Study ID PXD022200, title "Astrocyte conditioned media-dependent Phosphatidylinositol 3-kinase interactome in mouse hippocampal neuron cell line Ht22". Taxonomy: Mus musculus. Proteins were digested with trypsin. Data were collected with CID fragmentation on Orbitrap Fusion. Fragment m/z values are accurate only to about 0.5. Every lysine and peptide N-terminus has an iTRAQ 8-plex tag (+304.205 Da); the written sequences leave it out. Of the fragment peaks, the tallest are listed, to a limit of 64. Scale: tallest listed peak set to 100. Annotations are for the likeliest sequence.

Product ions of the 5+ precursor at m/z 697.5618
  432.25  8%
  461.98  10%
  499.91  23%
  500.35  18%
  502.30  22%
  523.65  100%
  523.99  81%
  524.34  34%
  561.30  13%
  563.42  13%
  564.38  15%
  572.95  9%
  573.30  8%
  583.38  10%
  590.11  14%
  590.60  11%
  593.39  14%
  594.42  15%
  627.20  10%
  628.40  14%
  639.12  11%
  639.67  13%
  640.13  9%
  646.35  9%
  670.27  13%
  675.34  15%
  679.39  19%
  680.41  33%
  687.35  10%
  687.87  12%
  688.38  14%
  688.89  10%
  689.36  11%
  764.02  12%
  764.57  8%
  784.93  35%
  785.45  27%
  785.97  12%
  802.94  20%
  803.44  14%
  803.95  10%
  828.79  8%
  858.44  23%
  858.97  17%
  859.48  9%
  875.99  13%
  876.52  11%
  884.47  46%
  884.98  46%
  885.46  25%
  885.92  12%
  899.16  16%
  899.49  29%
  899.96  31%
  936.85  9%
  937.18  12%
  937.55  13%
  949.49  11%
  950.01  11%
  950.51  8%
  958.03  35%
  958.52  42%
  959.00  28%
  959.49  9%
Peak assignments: 432.25 [y3], 561.30 [y4], 675.34 [y5], 802.94 [y13^2], 884.47 [y14^2], 958.03 [y15^2]
Leading candidate: FNKEQQN[Deamidated]AFYEILHLPNLNEEQR
Match confidence: 0.25
Next best: FNKEQQNAFYEILHLPNLNEEQR via the M+1 peak (prob. 0.25); FNKEQQ[Deamidated]NAFYEILHLPNLNEEQR (prob. 0.20); FNKEQQNAFYEILHLPN[Deamidated]LNEEQR (prob. 0.10); something unlisted (prob. 0.20)
Observed mass: 3482.773 Da